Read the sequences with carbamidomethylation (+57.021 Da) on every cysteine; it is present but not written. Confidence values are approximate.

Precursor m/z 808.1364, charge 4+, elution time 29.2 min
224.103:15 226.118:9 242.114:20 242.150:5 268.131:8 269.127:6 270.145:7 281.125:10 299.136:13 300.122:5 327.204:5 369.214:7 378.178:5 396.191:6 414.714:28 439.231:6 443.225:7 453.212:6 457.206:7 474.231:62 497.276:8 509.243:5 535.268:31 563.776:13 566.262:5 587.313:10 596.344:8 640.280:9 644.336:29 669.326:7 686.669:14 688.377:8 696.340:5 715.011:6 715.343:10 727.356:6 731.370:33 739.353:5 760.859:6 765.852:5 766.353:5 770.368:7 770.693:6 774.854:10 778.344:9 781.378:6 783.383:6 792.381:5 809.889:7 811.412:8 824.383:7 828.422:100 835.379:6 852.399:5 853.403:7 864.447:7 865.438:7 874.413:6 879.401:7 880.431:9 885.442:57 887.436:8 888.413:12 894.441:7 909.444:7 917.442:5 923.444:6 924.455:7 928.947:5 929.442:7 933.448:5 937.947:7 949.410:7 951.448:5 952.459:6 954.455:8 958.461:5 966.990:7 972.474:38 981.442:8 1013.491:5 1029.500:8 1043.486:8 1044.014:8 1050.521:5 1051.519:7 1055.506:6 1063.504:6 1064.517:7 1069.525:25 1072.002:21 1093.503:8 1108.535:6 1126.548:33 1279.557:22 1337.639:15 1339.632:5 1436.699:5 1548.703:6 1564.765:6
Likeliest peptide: GPSGPP(ox)GP(ox)DGNKGEP(ox)GVVGAVGTAGPSGPSGLP(ox)GER 0.60; GPSGP(ox)P(ox)GPDGNKGEP(ox)GVVGAVGTAGPSGPSGLP(ox)GER 0.05
Too few site-determining ions to place the modification firmly.
Assignments (top candidate): y4 474.231, y5 587.313, y6 644.336, y7 731.370, y8 828.422, y8++ 414.714, y9 885.442, y9++ 443.225, y10 972.474, y11 1069.525, y11++ 535.268, y12 1126.548, y12++ 563.776, b3 242.114, b4 299.136, b5 396.191, b7 566.262, b12 1093.503, b14 1279.557, b14++ 640.280, b17 1548.703, b17++ 774.854, b18++ 824.383, b20++ 888.413, b21++ 937.947, y4-NH3 457.206, y10-H2O 954.455, y11-H2O 1051.519, y12-H2O 1108.535, y15-H2O 1337.639, y15-H2O++ 669.326, y18-H2O 1564.765, y18-NH3++ 783.383, y22-H2O++ 966.990, b3-H2O 224.103, b4-H2O 281.125, b5-H2O 378.178, b17-H2O++ 765.852, b20-H2O++ 879.401, b21-H2O++ 928.947, b21-NH3++ 929.442, b24-H2O++ 1043.486, b25-H2O++ 1072.002, internal AGP 226.118, internal GPP(ox) 268.131, internal P(ox)GV 270.145, internal VVGA 327.204, internal P(ox)GVV 369.214, internal P(ox)GVVGA 497.276, b17-H2O++ isotope 766.353

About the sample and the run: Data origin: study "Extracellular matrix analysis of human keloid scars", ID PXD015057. organism=Homo sapiens. Experimental condition: material: dermis (de-epithelialized skin); extract: 4 M guanidine hydrochloride (integral ECM fraction). Protein cleavage by trypsin. For these measurements the instrument was Q Exactive.